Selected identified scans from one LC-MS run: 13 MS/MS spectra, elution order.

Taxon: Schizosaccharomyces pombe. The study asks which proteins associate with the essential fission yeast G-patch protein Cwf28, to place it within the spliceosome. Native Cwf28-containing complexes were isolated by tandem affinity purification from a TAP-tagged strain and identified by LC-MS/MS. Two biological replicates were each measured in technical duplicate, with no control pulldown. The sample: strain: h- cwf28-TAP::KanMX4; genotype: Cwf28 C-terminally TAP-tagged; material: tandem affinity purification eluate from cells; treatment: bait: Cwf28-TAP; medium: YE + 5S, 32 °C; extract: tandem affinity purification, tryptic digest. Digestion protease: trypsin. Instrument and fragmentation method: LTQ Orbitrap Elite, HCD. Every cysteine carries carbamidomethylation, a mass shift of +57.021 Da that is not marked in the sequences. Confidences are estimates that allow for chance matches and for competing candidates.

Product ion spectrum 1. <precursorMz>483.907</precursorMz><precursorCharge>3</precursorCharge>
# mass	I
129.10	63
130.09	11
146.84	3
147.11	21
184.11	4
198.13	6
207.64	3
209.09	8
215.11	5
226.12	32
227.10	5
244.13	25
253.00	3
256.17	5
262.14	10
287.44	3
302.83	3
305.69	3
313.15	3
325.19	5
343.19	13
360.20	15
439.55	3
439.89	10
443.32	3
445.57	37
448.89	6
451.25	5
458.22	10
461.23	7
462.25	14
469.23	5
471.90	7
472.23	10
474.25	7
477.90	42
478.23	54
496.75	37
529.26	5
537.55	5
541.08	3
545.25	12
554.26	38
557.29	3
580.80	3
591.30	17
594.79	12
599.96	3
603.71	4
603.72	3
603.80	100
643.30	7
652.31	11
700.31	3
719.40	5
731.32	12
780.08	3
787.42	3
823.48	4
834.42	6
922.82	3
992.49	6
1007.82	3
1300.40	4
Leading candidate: DKVDASDKETVDK
Probability correct: 99%
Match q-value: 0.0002
Labelled peaks:
129.10	y(1)-H2O
130.09	y(1)-NH3
147.11	y(1)
226.12	b(2)-H2O
227.10	b(2)-NH3
244.13	b(2)
262.14	y(2)
325.19	b(3)-H2O
343.19	b(3)
360.20	y(6)^2
445.57	y(12)^3
458.22	b(4)
461.23	y(8)^2
462.25	y(4)
477.90	parent-H2O^3
478.23	parent-NH3^3
496.75	y(9)^2
529.26	b(5)
545.25	b(10)^2
554.26	y(10)^2
591.30	y(5)
594.79	b(11)^2
603.80	y(11)^2
643.30	b(12)-H2O^2
652.31	b(12)^2
719.40	y(6)
731.32	b(7)
834.42	y(7)
992.49	y(9)

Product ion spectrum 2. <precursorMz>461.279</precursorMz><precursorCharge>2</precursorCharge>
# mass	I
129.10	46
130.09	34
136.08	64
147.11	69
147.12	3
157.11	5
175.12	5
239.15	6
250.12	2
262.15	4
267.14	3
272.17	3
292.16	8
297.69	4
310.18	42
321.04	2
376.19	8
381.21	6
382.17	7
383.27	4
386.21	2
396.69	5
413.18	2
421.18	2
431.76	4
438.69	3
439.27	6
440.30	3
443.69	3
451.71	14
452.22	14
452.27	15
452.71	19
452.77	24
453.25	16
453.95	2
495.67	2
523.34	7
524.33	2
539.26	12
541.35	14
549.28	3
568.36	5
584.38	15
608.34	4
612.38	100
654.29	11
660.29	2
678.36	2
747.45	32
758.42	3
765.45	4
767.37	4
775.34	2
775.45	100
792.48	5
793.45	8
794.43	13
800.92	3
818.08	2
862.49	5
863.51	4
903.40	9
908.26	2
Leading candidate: RLLGTAYK
Probability correct: 99%
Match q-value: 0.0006
Labelled peaks:
129.10	y(1)-H2O
130.09	y(1)-NH3
136.08	imm Y
147.11	y(1)
292.16	y(2)-H2O
297.69	b(6)-H2O^2
310.18	y(2)
381.21	y(3)
383.27	b(3)
440.30	b(4)
452.77	parent-NH3^2
523.34	b(5)-H2O
541.35	b(5)
584.38	a(6)
612.38	b(6)
747.45	a(7)
758.42	b(7)-NH3
765.45	y(7)
775.45	b(7)

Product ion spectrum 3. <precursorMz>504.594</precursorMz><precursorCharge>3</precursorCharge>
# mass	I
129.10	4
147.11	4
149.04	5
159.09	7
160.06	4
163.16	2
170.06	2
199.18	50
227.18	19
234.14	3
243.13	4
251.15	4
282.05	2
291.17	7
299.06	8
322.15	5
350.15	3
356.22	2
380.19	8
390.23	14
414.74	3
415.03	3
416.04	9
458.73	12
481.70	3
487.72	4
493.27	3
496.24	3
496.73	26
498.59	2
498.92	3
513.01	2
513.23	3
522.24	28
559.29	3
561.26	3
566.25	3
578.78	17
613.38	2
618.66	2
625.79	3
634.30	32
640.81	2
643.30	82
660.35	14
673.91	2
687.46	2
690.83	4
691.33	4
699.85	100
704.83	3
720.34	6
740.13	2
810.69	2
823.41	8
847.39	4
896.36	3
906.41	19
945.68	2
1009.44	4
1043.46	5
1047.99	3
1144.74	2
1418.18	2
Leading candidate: LLELHGESQDVGSK
Probability correct: 99%
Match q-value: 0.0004
Labelled peaks:
129.10	y(1)-H2O
147.11	y(1)
199.18	a(2)
227.18	b(2)
234.14	y(2)
243.13	int. LE
251.15	int. LH
291.17	y(3)
356.22	b(3)
380.19	int. ELH
390.23	y(4)
493.27	int. LELH
498.59	parent-H2O^3
498.92	parent-NH3^3
522.24	y(10)^2
578.78	y(11)^2
634.30	y(12)-H2O^2
643.30	y(12)^2
691.33	y(13)-NH3^2
699.85	y(13)^2
906.41	y(9)

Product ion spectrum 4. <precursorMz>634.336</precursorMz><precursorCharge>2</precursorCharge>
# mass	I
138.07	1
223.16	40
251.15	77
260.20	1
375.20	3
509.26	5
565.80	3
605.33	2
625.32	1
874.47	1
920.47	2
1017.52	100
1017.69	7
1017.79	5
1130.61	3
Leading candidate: HLPSLDETISR
Probability correct: 90%
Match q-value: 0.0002
Labelled peaks:
223.16	a(2)
251.15	b(2)
509.26	y(9)^2
565.80	y(10)^2
605.33	y(5)
920.47	y(8)
1017.52	y(9)
1130.61	y(10)

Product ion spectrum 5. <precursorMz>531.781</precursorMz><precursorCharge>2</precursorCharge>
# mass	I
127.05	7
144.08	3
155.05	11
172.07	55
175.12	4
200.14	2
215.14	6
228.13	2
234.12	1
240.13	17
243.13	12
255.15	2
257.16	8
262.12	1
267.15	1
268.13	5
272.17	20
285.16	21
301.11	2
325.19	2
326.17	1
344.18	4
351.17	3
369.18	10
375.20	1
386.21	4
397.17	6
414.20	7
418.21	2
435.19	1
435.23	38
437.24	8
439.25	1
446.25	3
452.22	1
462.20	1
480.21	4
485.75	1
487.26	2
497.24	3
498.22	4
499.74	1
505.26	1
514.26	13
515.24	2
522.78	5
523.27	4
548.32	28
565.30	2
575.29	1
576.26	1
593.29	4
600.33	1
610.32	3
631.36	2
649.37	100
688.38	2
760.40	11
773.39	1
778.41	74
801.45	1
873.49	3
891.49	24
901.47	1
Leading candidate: GNLETIYPR
Probability correct: 99%
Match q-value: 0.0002
Labelled peaks:
144.08	a(2)
155.05	b(2)-NH3
172.07	b(2)
175.12	y(1)
200.14	int. NL-CO
215.14	int. TI
228.13	int. NL
243.13	int. LE
255.15	y(2)-NH3
257.16	a(3)
267.15	b(3)-H2O
268.13	b(3)-NH3
272.17	y(2)
285.16	b(3)
325.19	y(5)^2
326.17	int. LET-H2O
344.18	int. LET
386.21	a(4)
397.17	b(4)-NH3
414.20	b(4)
418.21	y(3)-NH3
435.23	y(3)
437.24	y(7)-H2O^2
446.25	y(7)^2
497.24	b(5)-H2O
498.22	b(5)-NH3
515.24	b(5)
522.78	parent-H2O^2
523.27	parent-NH3^2
548.32	y(4)
610.32	b(6)-H2O
631.36	y(5)-H2O
649.37	y(5)
760.40	y(6)-H2O
778.41	y(6)
873.49	y(7)-H2O
891.49	y(7)

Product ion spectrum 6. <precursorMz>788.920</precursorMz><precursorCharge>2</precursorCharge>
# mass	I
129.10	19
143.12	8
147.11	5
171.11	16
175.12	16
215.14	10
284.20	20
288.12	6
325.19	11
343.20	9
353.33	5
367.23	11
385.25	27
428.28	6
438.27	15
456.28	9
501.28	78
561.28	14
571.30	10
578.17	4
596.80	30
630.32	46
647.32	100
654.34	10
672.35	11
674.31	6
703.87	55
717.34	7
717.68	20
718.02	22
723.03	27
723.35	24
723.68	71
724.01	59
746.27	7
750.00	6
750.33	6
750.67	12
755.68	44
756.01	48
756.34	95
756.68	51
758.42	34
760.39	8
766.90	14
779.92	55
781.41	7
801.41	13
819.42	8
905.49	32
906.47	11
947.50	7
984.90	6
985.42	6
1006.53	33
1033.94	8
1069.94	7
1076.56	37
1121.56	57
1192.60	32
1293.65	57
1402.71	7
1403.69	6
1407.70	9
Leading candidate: GLITADTFKEPTQR
Probability correct: 99%
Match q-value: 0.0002
Labelled peaks:
143.12	a(2)
171.11	b(2)
175.12	y(1)
215.14	int. IT
284.20	b(3)
288.12	int. TAD
367.23	b(4)-H2O
385.25	b(4)
428.28	a(5)
438.27	b(5)-H2O
456.28	b(5)
501.28	y(4)
561.28	y(9)^2
571.30	b(6)
596.80	y(10)^2
630.32	y(5)
647.32	y(11)^2
654.34	b(7)-H2O
672.35	b(7)
703.87	y(12)^2
758.42	y(6)
779.92	parent-H2O^2
801.41	b(8)-H2O
819.42	b(8)
905.49	y(7)
1006.53	y(8)
1076.56	b(10)
1121.56	y(9)
1192.60	y(10)
1293.65	y(11)
1402.71	b(13)

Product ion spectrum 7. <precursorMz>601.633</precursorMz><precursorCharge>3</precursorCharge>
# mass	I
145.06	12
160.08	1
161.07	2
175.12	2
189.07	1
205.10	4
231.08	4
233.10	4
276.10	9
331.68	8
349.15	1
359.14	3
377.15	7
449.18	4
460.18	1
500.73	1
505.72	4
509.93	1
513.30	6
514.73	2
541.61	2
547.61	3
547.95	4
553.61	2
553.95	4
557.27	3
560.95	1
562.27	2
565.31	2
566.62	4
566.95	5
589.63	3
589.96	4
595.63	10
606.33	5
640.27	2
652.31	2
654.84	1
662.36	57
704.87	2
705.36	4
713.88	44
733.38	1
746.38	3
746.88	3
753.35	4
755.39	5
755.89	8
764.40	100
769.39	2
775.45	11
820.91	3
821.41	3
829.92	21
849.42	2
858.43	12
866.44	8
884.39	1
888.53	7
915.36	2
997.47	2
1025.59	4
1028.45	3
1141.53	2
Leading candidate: SGMTTNGEHLIPNLYR
Probability correct: 99%
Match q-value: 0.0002
Labelled peaks:
145.06	b(2)
161.07	int. GM-CO
175.12	y(1)
189.07	int. GM
205.10	int. MT-CO
233.10	int. MT
276.10	b(3)
331.68	y(5)^2
349.15	a(4)
359.14	b(4)-H2O
377.15	b(4)
449.18	b(9)-H2O^2
460.18	b(5)-H2O
505.72	b(10)-H2O^2
509.93	y(13)^3
513.30	y(8)^2
514.73	b(10)^2
553.61	y(14)^3
553.95	y(14)^3 iso1
562.27	b(11)-H2O^2
565.31	y(4)
595.63	parent-H2O^3
606.33	y(10)^2
654.84	y(11)-NH3^2
662.36	y(5)
704.87	y(12)-H2O^2
705.36	y(12)-NH3^2
713.88	y(12)^2
755.39	y(13)-H2O^2
755.89	y(13)-NH3^2
764.40	y(13)^2
775.45	y(6)
820.91	y(14)-H2O^2
821.41	y(14)-H2O^2 iso1
829.92	y(14)^2
849.42	y(15)-H2O^2
858.43	y(15)^2
888.53	y(7)
915.36	b(9)
1025.59	y(8)
1028.45	b(10)
1141.53	b(11)

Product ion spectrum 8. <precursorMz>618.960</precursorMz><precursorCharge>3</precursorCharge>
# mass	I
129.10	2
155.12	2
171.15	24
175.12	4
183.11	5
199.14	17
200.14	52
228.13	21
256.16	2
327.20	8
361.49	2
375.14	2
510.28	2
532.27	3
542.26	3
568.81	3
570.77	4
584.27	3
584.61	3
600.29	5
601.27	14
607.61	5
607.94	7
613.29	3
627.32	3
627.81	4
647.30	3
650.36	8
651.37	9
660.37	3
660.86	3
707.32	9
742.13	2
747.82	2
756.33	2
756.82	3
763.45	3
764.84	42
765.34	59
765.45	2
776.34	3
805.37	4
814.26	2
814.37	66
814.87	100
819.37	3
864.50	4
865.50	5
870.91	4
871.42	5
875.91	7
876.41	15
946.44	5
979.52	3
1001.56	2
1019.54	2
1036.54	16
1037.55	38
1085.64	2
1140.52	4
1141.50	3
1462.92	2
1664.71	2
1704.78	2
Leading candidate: NLVDCIGHGLEDEQQK
Probability correct: 99%
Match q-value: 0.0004
Labelled peaks:
129.10	y(1)-H2O
200.14	a(2)
228.13	b(2)
327.20	b(3)
375.14	int. VDC
532.27	y(4)
542.26	y(9)^2
570.77	y(10)^2
613.29	parent-NH3^3
627.32	y(11)^2
647.30	y(5)
707.32	y(12)^2
756.33	y(13)-NH3^2
764.84	y(13)^2
765.34	y(13)^2 iso1
776.34	y(6)
805.37	y(14)-H2O^2
814.37	y(14)^2
814.87	y(14)^2 iso1
870.91	y(15)^2
871.42	y(7)-H2O
946.44	y(8)
1140.52	y(10)
Another precursor seems to contribute: VVGDTIYNVVR (2+), giving y(1) 175.12, b(2) 199.14, b(3) 256.16, y(5) 650.36, y(6) 763.45, y(8) 979.52, y(9) 1036.54

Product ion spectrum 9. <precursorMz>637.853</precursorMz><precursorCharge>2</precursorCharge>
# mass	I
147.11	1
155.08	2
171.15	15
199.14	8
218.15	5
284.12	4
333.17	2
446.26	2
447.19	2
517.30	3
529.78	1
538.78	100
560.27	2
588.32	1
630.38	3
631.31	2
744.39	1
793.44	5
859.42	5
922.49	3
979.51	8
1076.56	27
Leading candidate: VVPGEYLAIDAK
Probability correct: 99%
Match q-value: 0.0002
Labelled peaks:
147.11	y(1)
155.08	int. PG
171.15	a(2)
199.14	b(2)
218.15	y(2)
284.12	int. PGE
333.17	y(3)
446.26	y(4)
447.19	int. PGEY
517.30	y(5)
529.78	y(10)-H2O^2
538.78	y(10)^2
560.27	int. PGEYL
588.32	y(11)^2
630.38	y(6)
631.31	int. PGEYLA
793.44	y(7)
922.49	y(8)
979.51	y(9)
1076.56	y(10)

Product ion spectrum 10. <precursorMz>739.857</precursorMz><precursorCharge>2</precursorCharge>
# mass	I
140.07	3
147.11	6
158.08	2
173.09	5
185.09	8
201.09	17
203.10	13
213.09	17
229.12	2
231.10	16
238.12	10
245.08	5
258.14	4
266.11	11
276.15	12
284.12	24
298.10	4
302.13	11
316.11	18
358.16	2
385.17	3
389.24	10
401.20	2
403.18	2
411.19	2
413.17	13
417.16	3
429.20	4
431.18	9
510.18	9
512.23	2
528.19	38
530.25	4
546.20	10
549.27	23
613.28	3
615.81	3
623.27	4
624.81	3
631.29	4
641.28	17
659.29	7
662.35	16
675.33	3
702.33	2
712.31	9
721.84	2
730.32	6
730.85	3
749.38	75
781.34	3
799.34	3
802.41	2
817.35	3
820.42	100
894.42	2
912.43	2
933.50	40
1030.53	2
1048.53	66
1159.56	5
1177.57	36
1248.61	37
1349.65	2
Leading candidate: ETAEDLASLCIEK
Probability correct: 99%
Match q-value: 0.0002
Labelled peaks:
147.11	y(1)
173.09	int. TA
201.09	int. AE
203.10	a(2)
213.09	b(2)-H2O
229.12	int. DL
231.10	b(2)
245.08	int. ED
258.14	y(2)-H2O
276.15	y(2)
284.12	b(3)-H2O
298.10	int. AED-H2O
302.13	b(3)
316.11	int. AED
358.16	int. EDL
389.24	y(3)
413.17	b(4)-H2O
417.16	int. TAED
429.20	int. AEDL
431.18	b(4)
528.19	b(5)-H2O
546.20	b(5)
549.27	y(4)
615.81	y(11)-H2O^2
624.81	y(11)^2
631.29	a(6)
641.28	b(6)-H2O
659.29	b(6)
662.35	y(5)
675.33	y(12)^2
702.33	a(7)
712.31	b(7)-H2O
730.32	b(7)
730.85	parent-H2O^2
749.38	y(6)
802.41	y(7)-H2O
817.35	b(8)
820.42	y(7)
912.43	b(9)-H2O
933.50	y(8)
1030.53	y(9)-H2O
1048.53	y(9)
1159.56	y(10)-H2O
1177.57	y(10)
1248.61	y(11)
1349.65	y(12)

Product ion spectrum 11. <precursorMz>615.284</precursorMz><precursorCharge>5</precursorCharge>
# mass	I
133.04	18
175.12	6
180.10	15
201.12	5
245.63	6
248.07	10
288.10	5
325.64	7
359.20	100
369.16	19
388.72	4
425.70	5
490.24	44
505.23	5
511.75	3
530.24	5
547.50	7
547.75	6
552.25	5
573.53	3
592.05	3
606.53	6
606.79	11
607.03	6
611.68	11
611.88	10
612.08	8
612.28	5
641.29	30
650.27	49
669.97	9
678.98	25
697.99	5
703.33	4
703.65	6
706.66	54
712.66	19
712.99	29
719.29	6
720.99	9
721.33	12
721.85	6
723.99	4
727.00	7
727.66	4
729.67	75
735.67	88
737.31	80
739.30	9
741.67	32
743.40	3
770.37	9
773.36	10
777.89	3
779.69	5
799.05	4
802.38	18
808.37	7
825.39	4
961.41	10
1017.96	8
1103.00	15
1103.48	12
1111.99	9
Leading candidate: DNAWHEMARPQIHGYDLTSISCMPSR
Probability correct: 90%
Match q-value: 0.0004
Labelled peaks:
133.04	imm C(cam)
175.12	y(1)
180.10	y(3)^2
201.12	int. SI
245.63	y(4)^2
248.07	int. SC
325.64	y(5)^2
359.20	y(3)
369.16	y(6)^2
425.70	y(7)^2
490.24	y(4)
611.68	parent-H2O^5
611.88	parent-NH3^5
612.08	parent-NH3^5 iso1
612.28	parent-NH3^5 iso2
641.29	b(16)^3
650.27	y(5)
678.98	b(17)^3
712.66	b(18)^3
712.99	b(18)^3 iso1
719.29	y(6)-H2O
737.31	y(6)
741.67	b(19)^3
808.37	b(21)^3
961.41	b(16)^2
1017.96	b(17)^2
1103.00	b(19)-H2O^2
1103.48	b(19)-NH3^2
1111.99	b(19)^2

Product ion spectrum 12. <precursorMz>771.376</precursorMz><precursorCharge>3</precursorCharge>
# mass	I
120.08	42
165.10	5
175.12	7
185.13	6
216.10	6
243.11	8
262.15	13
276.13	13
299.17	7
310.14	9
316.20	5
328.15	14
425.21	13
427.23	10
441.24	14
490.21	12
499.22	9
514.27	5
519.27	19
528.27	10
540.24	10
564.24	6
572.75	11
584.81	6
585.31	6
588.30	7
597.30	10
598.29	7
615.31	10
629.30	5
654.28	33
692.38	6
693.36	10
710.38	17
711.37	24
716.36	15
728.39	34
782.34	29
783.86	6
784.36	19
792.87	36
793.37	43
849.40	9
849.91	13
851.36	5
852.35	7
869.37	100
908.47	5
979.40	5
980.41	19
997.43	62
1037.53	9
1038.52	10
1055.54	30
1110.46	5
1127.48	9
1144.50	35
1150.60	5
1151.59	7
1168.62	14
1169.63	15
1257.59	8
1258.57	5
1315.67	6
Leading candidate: LANQSTLPTELFQSQNDYSR
Probability correct: 99%
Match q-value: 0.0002
Labelled peaks:
120.08	imm F
175.12	y(1)
185.13	b(2)
216.10	int. QS
243.11	int. NQ
262.15	y(2)
276.13	int. FQ
299.17	b(3)
310.14	int. PTE-H2O
328.15	int. PTE
425.21	y(3)
427.23	b(4)
441.24	int. LPTE
490.21	y(8)-H2O^2
499.22	y(8)^2
514.27	b(5)
540.24	y(4)
564.24	y(9)-NH3^2
572.75	y(9)^2
588.30	int. PTELF
597.30	b(6)-H2O
598.29	b(6)-NH3
615.31	b(6)
629.30	y(10)^2
654.28	y(5)
710.38	b(7)-H2O
711.37	b(7)-NH3
716.36	int. PTELFQ
728.39	b(7)
782.34	y(6)
783.86	y(13)-H2O^2
784.36	y(13)-NH3^2
792.87	y(13)^2
793.37	y(13)^2 iso1
849.40	y(14)^2
849.91	y(14)^2 iso1
851.36	y(7)-H2O
852.35	y(7)-NH3
869.37	y(7)
980.41	y(8)-NH3
997.43	y(8)
1037.53	b(10)-H2O
1038.52	b(10)-NH3
1055.54	b(10)
1127.48	y(9)-NH3
1144.50	y(9)
1150.60	b(11)-H2O
1151.59	b(11)-NH3
1168.62	b(11)
1169.63	b(11) iso1
1257.59	y(10)

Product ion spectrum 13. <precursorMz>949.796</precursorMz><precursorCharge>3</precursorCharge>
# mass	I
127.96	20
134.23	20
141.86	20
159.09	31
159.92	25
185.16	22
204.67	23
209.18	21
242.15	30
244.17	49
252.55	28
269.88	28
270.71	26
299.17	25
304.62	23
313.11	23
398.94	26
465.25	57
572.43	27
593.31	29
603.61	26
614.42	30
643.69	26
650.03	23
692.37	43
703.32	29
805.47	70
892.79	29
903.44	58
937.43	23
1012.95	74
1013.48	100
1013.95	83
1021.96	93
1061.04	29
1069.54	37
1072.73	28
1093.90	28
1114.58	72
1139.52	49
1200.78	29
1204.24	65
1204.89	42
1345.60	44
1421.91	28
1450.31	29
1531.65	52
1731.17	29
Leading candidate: IQGFFLVPEEGVWNYNFNGASFSPK
Probability correct: 90%
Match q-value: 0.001
Labelled peaks:
159.09	imm W
242.15	b(2)
244.17	y(2)
299.17	b(3)
465.25	int. GFFL
593.31	b(5)
805.47	b(7)
937.43	y(9)-NH3
1012.95	y(18)-H2O^2
1021.96	y(18)^2
1345.60	y(12)